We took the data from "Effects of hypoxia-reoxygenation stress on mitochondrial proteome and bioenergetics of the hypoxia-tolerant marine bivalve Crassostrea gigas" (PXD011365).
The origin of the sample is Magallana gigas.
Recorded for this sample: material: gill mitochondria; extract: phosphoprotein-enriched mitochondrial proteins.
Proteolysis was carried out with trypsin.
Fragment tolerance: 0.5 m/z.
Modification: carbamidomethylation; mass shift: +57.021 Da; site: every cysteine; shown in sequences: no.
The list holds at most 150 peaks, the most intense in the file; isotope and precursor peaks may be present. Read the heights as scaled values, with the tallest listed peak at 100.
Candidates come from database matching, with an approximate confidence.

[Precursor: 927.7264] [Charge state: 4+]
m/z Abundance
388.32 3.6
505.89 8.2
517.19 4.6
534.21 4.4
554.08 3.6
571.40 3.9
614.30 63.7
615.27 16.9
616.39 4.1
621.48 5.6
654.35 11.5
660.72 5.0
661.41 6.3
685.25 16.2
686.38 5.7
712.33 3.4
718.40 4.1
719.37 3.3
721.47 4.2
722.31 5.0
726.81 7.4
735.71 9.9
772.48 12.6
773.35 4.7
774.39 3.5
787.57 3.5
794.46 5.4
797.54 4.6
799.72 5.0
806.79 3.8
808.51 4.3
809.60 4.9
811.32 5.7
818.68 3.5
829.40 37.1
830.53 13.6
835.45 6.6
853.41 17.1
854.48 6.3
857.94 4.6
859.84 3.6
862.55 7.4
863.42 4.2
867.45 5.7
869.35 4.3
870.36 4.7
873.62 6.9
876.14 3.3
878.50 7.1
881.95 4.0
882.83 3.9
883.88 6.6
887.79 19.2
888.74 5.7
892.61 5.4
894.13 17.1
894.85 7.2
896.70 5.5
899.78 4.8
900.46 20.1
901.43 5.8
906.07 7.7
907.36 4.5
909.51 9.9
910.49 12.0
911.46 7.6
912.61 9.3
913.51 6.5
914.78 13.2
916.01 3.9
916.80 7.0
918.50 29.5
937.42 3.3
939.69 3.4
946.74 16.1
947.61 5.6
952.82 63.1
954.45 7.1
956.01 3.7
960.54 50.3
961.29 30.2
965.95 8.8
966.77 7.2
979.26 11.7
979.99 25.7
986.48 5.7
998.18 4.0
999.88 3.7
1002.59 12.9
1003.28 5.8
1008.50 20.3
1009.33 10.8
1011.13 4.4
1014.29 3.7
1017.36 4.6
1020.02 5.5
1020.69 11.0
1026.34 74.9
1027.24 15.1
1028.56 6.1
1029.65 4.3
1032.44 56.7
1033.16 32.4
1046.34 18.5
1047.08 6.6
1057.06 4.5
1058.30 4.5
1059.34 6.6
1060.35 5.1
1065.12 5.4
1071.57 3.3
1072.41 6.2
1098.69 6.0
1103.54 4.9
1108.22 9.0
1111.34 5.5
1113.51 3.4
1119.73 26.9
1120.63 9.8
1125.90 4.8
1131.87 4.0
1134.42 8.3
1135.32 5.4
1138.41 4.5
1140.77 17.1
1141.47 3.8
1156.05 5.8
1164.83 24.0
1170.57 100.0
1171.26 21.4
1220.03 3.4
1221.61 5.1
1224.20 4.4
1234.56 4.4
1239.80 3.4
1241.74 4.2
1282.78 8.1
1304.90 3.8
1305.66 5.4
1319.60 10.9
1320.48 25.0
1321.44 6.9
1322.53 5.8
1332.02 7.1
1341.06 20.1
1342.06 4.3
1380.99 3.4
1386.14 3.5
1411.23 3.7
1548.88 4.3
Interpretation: AQPVKPMTPPPPSIPERPAVFPDTEQAGSAPEVNR (firm, 99%)
Modifications: none
Molecular formula: C164H259N45O51S
Monoisotopic mass: 3706.8777 Da
Intensity explained: 43%
Observed mass: 3706.876 Da
Stretches of unproven order: A1-Q2, P3-T8, S13-I14, P15-R17, P18-V20, P22-E25, E32-V33, N34-R35
Fragment ions:
517.19	y4
614.30	y5
615.27	y5 13C
685.25	y6
686.38	y6 13C
772.48	y7
773.35	y7 13C
829.40	y8
830.53	y8 13C
835.45	b8-H2O
853.41	b8
854.48	b8 13C
887.79	y25+++
894.13	b25+++ or y17++
900.46	y9
901.43	y9 13C
912.61	b17++
952.82	y27+++
960.54	b27+++
1008.50	b29+++
1028.56	y10
1029.65	y10 13C
1032.44	b30+++
1046.34	b20++
1119.73	b21++
1134.42	y21++
1140.77	b33+++
1170.57	y33+++
1241.74	b12
1282.78	y24++
1341.06	b25++